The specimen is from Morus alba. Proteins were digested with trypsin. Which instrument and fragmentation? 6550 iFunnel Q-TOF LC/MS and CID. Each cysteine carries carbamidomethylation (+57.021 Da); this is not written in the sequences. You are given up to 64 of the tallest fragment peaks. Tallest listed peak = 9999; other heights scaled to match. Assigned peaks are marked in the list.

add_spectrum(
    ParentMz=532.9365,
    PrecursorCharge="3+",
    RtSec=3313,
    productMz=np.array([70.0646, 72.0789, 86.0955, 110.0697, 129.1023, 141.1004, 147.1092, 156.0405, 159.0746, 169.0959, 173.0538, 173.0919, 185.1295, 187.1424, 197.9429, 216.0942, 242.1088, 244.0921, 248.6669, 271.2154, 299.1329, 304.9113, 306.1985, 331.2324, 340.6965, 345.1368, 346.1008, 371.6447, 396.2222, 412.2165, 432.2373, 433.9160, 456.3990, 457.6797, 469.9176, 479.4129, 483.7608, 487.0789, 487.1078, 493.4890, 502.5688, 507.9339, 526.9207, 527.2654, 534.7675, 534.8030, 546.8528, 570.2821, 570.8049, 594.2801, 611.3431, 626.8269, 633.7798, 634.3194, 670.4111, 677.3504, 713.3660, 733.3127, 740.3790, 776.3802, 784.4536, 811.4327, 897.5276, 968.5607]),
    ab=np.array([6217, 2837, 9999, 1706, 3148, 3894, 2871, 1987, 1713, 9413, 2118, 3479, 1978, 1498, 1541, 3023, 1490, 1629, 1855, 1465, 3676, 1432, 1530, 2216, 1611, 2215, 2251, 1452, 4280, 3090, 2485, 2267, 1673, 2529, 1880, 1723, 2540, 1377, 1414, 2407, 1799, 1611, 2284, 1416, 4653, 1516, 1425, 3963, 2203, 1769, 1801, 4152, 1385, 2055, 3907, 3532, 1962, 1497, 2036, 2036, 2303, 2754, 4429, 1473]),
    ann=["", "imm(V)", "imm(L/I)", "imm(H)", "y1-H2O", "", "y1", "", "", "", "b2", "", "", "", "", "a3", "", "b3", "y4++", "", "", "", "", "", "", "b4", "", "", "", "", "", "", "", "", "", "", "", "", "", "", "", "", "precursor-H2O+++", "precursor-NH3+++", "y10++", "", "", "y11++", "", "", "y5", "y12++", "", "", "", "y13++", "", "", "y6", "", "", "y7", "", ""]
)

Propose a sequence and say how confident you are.
GDATLAEGAAES[Formyl]LHVK - 0.85

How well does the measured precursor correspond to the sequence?
Calculated m/z: 532.9336; error: +5.4 ppm.

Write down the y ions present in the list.
y1, y4, y5, y6, y7, y10, y11, y12 and y13.